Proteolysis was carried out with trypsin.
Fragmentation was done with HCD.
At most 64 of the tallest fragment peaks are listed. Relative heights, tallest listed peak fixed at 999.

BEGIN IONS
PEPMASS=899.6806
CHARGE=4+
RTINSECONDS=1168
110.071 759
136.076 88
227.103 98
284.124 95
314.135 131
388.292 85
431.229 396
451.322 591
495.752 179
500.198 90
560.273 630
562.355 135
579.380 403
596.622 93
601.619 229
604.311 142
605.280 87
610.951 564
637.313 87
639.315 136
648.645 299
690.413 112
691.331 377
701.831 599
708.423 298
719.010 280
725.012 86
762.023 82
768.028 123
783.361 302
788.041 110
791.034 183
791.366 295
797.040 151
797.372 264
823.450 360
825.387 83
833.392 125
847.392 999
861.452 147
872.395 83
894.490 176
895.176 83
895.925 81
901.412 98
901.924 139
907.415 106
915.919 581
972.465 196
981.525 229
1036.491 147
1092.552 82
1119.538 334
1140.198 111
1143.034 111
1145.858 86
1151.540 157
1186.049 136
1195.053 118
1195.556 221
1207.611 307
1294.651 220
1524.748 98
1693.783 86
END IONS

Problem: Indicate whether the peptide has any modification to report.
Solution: Yes (a TMTpro tag on the N-terminus and a TMTpro tag on K28).

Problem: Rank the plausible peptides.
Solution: [+304.2071]-RGGGGGDEEPGEYQHIQTESPESADEQK[+304.2071] (very strong)

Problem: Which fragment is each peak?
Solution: 847.392 b14++; 110.071 imm. H; 560.273 b9++; 701.831 b12++; 451.322 y1; 915.919 b15++; 610.951 b15+++; 579.380 y2; 431.229 b7++; 691.331 b17+++; 823.450 y4; 1119.538 b9; 1207.611 y8; 783.361 b13++; 648.645 b16+++; 708.423 y3; 797.372 b20+++ 13C; 981.525 y6; 1195.556 b20++ 13C; 1294.651 y9; 972.465 b16++; 495.752 b8++; 894.490 y5; 1151.540 b19++; 797.040 b20+++; 1036.491 b17++; 861.452 b7; 604.311 y8++; 1186.049 b20-H2O++; 639.315 y9-NH3++; 562.355 y2-NH3; 314.135 int ESP; 768.028 b19+++; 1195.053 b20++; 690.413 y3-H2O; 1143.034 b19-NH3++; 907.415 b15-NH3++; 1524.748 y11; 227.103 int EP; 901.412 b23+++; 284.124 int EPG; 500.198 int PESAD; 136.076 imm. Y; 637.313 b11++; 1693.783 b14; 725.012 b18+++; 895.176 precursor-H2O++++; 1092.552 y7-H2O

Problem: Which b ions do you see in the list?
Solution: b7, b8, b9, b11, b12, b13, b14, b15, b16, b17, b18, b19, b20 and b23.